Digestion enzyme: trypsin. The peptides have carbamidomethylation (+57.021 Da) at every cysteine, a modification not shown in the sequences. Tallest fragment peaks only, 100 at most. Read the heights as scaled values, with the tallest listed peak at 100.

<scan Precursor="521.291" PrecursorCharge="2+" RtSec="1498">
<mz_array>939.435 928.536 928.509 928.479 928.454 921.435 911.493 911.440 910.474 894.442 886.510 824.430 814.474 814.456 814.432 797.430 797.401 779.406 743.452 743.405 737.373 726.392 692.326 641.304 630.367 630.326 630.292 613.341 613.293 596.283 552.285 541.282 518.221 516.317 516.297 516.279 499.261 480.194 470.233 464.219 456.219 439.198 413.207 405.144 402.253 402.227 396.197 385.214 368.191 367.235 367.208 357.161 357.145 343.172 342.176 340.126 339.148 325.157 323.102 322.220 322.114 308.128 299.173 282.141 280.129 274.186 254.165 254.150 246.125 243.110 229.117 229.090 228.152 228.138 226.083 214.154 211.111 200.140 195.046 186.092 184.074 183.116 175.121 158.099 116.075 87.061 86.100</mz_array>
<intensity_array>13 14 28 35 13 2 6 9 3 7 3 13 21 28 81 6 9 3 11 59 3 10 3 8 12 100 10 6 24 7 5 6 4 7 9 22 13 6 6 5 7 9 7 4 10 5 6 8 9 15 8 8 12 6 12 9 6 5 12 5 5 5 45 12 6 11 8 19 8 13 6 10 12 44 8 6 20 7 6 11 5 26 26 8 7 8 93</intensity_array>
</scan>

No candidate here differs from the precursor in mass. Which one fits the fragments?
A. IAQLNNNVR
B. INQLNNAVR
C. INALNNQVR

Choose C, INALNNQVR. Matched b and y ions: 3 for A, 5 for B and 10 for C.

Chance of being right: 99%
Identified fragments:
| m/z | ion |
|---|---|
| 175.121 | y1 |
| 274.186 | y2 |
| 402.253 | y3 |
| 516.297 | y4 |
| 630.326 | y5 |
| 743.405 | y6 |
| 814.456 | y7 |
| 928.509 | y8 |
| 228.138 | b2 |
| 299.173 | b3 |
| 385.214 | y3-NH3 |
| 499.261 | y4-NH3 |
| 726.392 | y6-NH3 |
| 797.430 | y7-NH3 |
| 911.493 | y8-NH3 |
| 211.111 | b2-NH3 |
| 282.141 | b3-NH3 |
| 200.140 | a2 |